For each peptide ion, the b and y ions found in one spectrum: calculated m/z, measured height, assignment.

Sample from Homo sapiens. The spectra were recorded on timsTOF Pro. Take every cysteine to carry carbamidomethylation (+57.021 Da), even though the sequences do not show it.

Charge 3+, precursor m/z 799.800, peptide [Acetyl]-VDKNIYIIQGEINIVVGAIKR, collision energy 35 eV
385.208 | 25 = b3
388.203 | 98 = b6^2
487.335 | 32 = y4
499.251 | 50 = b4
501.287 | 100 = b8^2
544.357 | 15 = y5
593.827 | 11 = b10^2
612.335 | 46 = b5
643.425 | 52 = y6
742.493 | 52 = y7
755.459 | 25 = y14^2
775.398 | 34 = b6
812.001 | 65 = y15^2
888.483 | 56 = b7
969.620 | 69 = y9
1001.567 | 41 = b8
1007.096 | 11 = y18^2
1129.625 | 27 = b9
1211.747 | 69 = y11
1268.769 | 39 = y12
1315.689 | 12 = b11
1396.827 | 84 = y13
1655.900 | 36 = b14

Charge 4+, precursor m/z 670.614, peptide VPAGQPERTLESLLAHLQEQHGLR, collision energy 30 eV
434.225 | 56 = y7^2
468.749 | 89 = b9^2
490.767 | 77 = y8^2
550.298 | 75 = b6
559.297 | 100 = y9^2
633.328 | 70 = b12^2
651.357 | 98 = y11^2
707.899 | 72 = y12^2
850.460 | 70 = b16^2
867.443 | 40 = y7
980.527 | 63 = y8
1265.648 | 40 = b12

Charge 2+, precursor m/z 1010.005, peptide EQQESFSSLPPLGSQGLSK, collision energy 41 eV
619.341 | 19 = y6
676.362 | 96 = y7
983.552 | 100 = y10
1036.458 | 62 = b9
1183.668 | 85 = y12
1270.700 | 45 = y13

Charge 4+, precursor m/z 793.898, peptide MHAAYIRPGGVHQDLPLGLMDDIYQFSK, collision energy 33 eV
269.107 | 63 = b2
340.144 | 65 = b3
381.213 | 48 = y3
411.181 | 34 = b4
509.272 | 38 = y4
573.760 | 52 = y9^2
574.244 | 66 = b5
645.830 | 39 = b12^2
672.335 | 65 = y5
687.328 | 45 = b6
709.859 | 83 = b13^2
763.882 | 73 = y13^2
767.373 | 46 = b14^2
823.915 | 25 = b15^2
872.441 | 100 = b16^2
900.446 | 56 = y7
928.983 | 68 = b17^2
940.482 | 42 = b8
941.966 | 51 = y16^2
957.494 | 45 = b18^2
1014.036 | 43 = b19^2
1015.473 | 73 = y8
1079.556 | 48 = b20^2
1146.514 | 64 = y9
1194.583 | 9 = b22^2
1259.598 | 21 = y10
1290.652 | 77 = b12
1316.619 | 28 = y11
1396.686 | 28 = b25^2
1429.703 | 25 = y12

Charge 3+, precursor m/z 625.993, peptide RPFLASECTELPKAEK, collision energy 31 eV
336.695 | 78 = b6^2
347.193 | 33 = y3
401.216 | 68 = b7^2
401.230 | 25 = b3
407.737 | 57 = y7^2
458.261 | 78 = y8^2
475.287 | 39 = y4
481.232 | 60 = b8^2
514.314 | 45 = b4
538.276 | 71 = y9^2
572.340 | 100 = y5
585.351 | 83 = b5
596.277 | 59 = b10^2
602.798 | 25 = y10^2
646.314 | 39 = y11^2
672.383 | 70 = b6
681.832 | 96 = y12^2
685.424 | 83 = y6
801.425 | 85 = b7
811.908 | 24 = y14^2
814.467 | 75 = y7
865.433 | 97 = b15^2
915.515 | 25 = y8
961.456 | 35 = b8
1062.504 | 42 = b9
1075.545 | 23 = y9
1191.546 | 49 = b10
1304.630 | 58 = b11

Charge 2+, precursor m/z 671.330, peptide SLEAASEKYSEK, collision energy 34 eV
526.251 | 100 = y4
654.346 | 64 = y5
941.457 | 80 = y8
1012.495 | 28 = y9
1141.537 | 28 = y10

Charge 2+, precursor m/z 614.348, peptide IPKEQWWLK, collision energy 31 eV
446.276 | 100 = y3
782.420 | 54 = b6
889.457 | 59 = y6
968.499 | 38 = b7
1017.552 | 48 = y7
1081.583 | 16 = b8
1114.604 | 36 = y8

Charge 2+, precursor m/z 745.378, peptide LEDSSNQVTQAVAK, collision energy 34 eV
218.150 | 100 = y2
243.134 | 66 = b2
317.218 | 96 = y3
358.161 | 85 = b3
388.255 | 48 = y4
445.193 | 24 = b4
516.314 | 98 = y5
532.225 | 10 = b5
617.362 | 96 = y6
646.268 | 12 = b6
716.430 | 70 = y7
774.326 | 26 = b7
844.489 | 46 = y8
873.395 | 15 = b8
958.532 | 26 = y9
1045.564 | 27 = y10
1102.501 | 10 = b10
1132.596 | 41 = y11
1173.538 | 24 = b11
1247.623 | 79 = y12
1272.607 | 29 = b12
1376.665 | 28 = y13